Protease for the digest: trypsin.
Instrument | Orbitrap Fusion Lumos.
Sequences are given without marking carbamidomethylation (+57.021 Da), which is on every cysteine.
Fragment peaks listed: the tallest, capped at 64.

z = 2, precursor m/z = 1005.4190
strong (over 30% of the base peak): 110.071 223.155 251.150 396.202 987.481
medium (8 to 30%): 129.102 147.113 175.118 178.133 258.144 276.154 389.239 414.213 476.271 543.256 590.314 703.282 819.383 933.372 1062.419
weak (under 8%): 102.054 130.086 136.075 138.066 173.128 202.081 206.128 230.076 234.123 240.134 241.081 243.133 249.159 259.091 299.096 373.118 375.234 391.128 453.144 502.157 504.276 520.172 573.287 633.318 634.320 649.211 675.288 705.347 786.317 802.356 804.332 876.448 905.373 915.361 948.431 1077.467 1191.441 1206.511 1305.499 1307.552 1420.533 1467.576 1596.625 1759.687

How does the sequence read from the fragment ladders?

With a charge of 2+, the precursor at m/z 1005.4190 amounts to 2008.823 Da as a neutral molecule.

The y series goes from the C-terminus, and its starting value is water plus a proton (19.018):
y1 147.113: +128.095 = K
y2 276.154: +129.041 = E
y3 389.239: +113.085 = L/I
y4 476.271: +87.032 = S
y5 590.314: +114.043 = N
y6 705.347: +115.033 = D
y7 819.383: +114.036 = N
y8 948.431: +129.048 = E
y9 1077.467: +129.036 = E
y10 1206.511: +129.044 = E
y11 1307.552: +101.041 = T
y12 1467.576: +160.024 = C(+57.02)
y13 1596.625: +129.049 = E
y14 1759.687: +163.062 = Y
Step from the last y ion to MH+: 250.14 = a gap that could be H + L/I

b series | from N-terminus | start H+ (1.007):
b2 251.150: +250.143 = a gap that could be H + L/I
b3 414.213: +163.063 = Y
b4 543.256: +129.043 = E
b5 703.282: +160.026 = C(+57.02)
b6 804.332: +101.050 = T
b7 933.372: +129.040 = E
b8 1062.419: +129.047 = E
b10 1305.499: +243.080 = a gap that could be D + Q, or E + N
b11 1420.533: +115.034 = D

Sequence with mass gaps: [250.143 Da]YECTEEENDNSLEK. Leu and Ile weigh the same, so both are written L.

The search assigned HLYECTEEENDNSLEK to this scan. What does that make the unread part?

250.143: HL, 250.143 by calculation
Its calculated mass is 2008.832 Da, and the precursor gives 2008.823.

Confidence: secure
Explained peaks: 102.054 (immonium E) | 110.071 (immonium H) | 129.102 (y(1)-H2O) | 130.086 (y(1)-NH3) | 136.075 (immonium Y) | 147.113 (y(1)) | 202.081 (int(NS)) | 223.155 (a(2)) | 230.076 (int(ND)) | 241.081 (int(EE-H2O)) | 243.133 (int(LE)) | 251.150 (b(2)) | 258.144 (y(2)-H2O) | 259.091 (int(EE)) | 276.154 (y(2)) | 373.118 (int(ECT-H2O)) | 389.239 (y(3)) | 391.128 (int(ECT)) | 396.202 (b(3)-H2O) | 414.213 (b(3)) | 453.144 (int(YEC)) | 476.271 (y(4)) | 520.172 (int(ECTE)) | 543.256 (b(4)) | 573.287 (y(5)-NH3) | 590.314 (y(5)) | 675.288 (a(5)) | 703.282 (b(5)) | 705.347 (y(6)) | 786.317 (b(6)-H2O) | 802.356 (y(7)-NH3) | 804.332 (b(6)) | 819.383 (y(7)) | 915.361 (b(7)-H2O) | 933.372 (b(7)) | 948.431 (y(8)) | 1062.419 (b(8)) | 1077.467 (y(9)) | 1206.511 (y(10)) | 1305.499 (b(10)) | 1307.552 (y(11)) | 1420.533 (b(11)) | 1467.576 (y(12)) | 1596.625 (y(13)) | 1759.687 (y(14))